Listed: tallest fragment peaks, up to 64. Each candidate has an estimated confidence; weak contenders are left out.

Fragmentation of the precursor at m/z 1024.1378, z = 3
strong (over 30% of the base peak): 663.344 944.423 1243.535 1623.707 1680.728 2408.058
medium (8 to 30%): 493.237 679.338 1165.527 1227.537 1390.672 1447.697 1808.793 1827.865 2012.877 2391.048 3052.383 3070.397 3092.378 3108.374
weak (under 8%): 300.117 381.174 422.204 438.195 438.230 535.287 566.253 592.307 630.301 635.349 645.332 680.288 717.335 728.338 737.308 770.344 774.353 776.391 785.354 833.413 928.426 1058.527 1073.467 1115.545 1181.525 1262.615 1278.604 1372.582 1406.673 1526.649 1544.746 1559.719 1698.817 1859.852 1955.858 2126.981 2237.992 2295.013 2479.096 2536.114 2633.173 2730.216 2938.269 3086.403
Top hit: GLP[+15.9949]GPPGAP[+15.9949]GPQGFQGPPGEP[+15.9949]GEP[+15.9949]GGSGPM[+15.9949]GPR - 0.40; alternatively GLP[+15.9949]GPPGAP[+15.9949]GPQGFQGPPGEP[+15.9949]GEP[+15.9949]GGSGP[+15.9949]MGPR - 0.15; alternatively GLP[+15.9949]GPPGAP[+15.9949]GPQGFQGPPGEP[+15.9949]GEP[+15.9949]GGSGPMGP[+15.9949]R - 0.15
Localization is not certain.
Measured neutral mass: 3069.392 Da
Matched peaks (top candidate):
300.117  int(GEP[+15.9949])
381.174  int(PPGE)
422.204  int(P[+15.9949]GPPG)
438.230  b5
493.237  int(P[+15.9949]GPPGA)
535.287  b6
592.307  b7
630.301  y6
635.349  a8
645.332  b8-H2O
663.344  b8
717.335  y7
774.353  y8
776.391  b9
833.413  b10
944.423  y10
1058.527  b12
1073.467  y11
1115.545  b13
1243.535  y13
1262.615  b14
1372.582  y14
1390.672  b15
1447.697  b16
1526.649  y16
1544.746  b17
1623.707  y17
1680.728  y18
1698.817  b19
1808.793  y19
1827.865  b20
1955.858  y20
2012.877  y21
2126.981  b23
2237.992  y23
2295.013  y24
2391.048  y25-NH3
2408.058  y25
2479.096  y26
2536.114  y27
2633.173  y28
2730.216  y29
3070.397  p

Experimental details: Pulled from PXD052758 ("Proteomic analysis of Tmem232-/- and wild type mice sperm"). The sample originates from Mus musculus. Recorded for this sample: material: sperm from caudal epididymis; time: 8 weeks old; multiplexed genotypes: Tmem232 knockout and wild type. Digestion enzyme: trypsin. The data come from timsTOF Pro. The peak lists were processed by MaxQuant, which moves fragments of known charge to their 1+ m/z.